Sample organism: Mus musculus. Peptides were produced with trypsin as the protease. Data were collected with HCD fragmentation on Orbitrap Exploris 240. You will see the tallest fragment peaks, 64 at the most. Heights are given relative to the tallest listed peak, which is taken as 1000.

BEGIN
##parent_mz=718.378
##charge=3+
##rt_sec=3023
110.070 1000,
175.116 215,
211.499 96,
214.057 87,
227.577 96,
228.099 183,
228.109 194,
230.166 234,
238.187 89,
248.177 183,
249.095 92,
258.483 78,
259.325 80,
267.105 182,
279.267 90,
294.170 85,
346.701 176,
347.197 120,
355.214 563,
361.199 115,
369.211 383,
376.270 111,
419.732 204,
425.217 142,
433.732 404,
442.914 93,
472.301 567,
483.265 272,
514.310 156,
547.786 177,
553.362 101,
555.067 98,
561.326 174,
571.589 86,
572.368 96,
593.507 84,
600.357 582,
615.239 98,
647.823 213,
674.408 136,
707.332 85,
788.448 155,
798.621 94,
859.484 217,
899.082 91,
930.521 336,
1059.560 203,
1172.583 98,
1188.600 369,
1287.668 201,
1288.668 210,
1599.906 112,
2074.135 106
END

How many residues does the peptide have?
Residues: 17.

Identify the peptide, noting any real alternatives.
NK[+229.1629]QHEVEEAANILTATR
Confidence in the match: very high, 99%
Could also be: n/a

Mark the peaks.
{"H immonium": 110.070, "y1": 175.116, "intact tag": 230.166, "HE-H2O internal": 249.095, "HE internal": 267.105, "y3": 347.197, "b4 2+": 369.211, "b5-NH3 2+": 425.217, "b5 2+": 433.732, "b2": 472.301, "b6 2+": 483.265, "b7 2+": 547.786, "y5": 561.326, "a3": 572.368, "b3": 600.357, "b9 2+": 647.823, "y6": 674.408, "y7": 788.448, "y8": 859.484, "y9": 930.521, "y10": 1059.560, "y11": 1188.600, "y12": 1287.668, "y12 13C": 1288.668}

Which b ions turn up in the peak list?
b2, b3, b4, b5, b6, b7 and b9.

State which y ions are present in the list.
y1, y3, y5, y6, y7, y8, y9, y10, y11 and y12.

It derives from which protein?
Arf-GAP with coiled-coil, ANK repeat and PH domain-containing protein 2 (Acap2, Q6ZQK5), residues 147 to 163.

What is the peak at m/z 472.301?
The peak at m/z 472.301 is assigned to b2, which represents the first 2 residues (NK), charge 1+.